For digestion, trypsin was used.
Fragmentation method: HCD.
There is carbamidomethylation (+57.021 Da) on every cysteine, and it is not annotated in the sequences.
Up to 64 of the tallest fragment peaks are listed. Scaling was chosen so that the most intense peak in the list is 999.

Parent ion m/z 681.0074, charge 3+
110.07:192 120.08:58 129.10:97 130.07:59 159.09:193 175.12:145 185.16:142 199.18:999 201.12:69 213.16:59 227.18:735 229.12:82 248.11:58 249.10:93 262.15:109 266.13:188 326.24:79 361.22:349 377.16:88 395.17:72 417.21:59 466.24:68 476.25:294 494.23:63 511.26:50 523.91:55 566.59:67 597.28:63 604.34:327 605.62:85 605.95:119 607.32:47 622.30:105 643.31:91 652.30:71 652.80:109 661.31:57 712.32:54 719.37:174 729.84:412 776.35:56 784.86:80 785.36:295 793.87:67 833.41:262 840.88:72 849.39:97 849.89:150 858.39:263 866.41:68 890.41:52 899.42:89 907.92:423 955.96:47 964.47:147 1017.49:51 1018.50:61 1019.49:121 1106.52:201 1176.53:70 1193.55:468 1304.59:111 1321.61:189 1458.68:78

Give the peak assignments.
y1 +R = 175.12; y2 +S = 262.15; y3 +V = 361.22; y4 +D = 476.25; y5 +K = 604.34; y6 +D = 719.37; y7 +N = 833.41; y7^2+ = 417.21; y8 +W = 1019.49; y9 +S = 1106.52; y10 +S = 1193.55; y10^2+ = 597.28; y11 +Q = 1321.61; y11^2+ = 661.31; y12 +H = 1458.68; y12^2+ = 729.84; y13^2+ +Q = 793.87; y14^2+ +E = 858.39; y15^2+ +V = 907.92; y15^3+ = 605.62; y16^2+ +L = 964.47; y16^3+ = 643.31; b2 +IL = 227.18; b3 +V = 326.24; y10-NH3 = 1176.53; y11-NH3 = 1304.59; y11-H2O^2+ = 652.30; y11-NH3^2+ = 652.80; y13-H2O^2+ = 784.86; y13-NH3^2+ = 785.36; y14-H2O^2+ = 849.39; y14-NH3^2+ = 849.89; y15-NH3^2+ = 899.42; y16-NH3^2+ = 955.96; a2 = 199.18; LV-CO internal = 185.16; VE-CO internal = 201.12; LV internal = 213.16; VE internal = 229.12; QH internal = 266.13; EQH-H2O internal = 377.16; EQH internal = 395.17; VEQH internal = 494.23; immonium H = 110.07; immonium W = 159.09; y15^3+ isotope = 605.95

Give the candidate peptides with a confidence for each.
{"ILVEQHQSSWNDKDVSR": 0.99}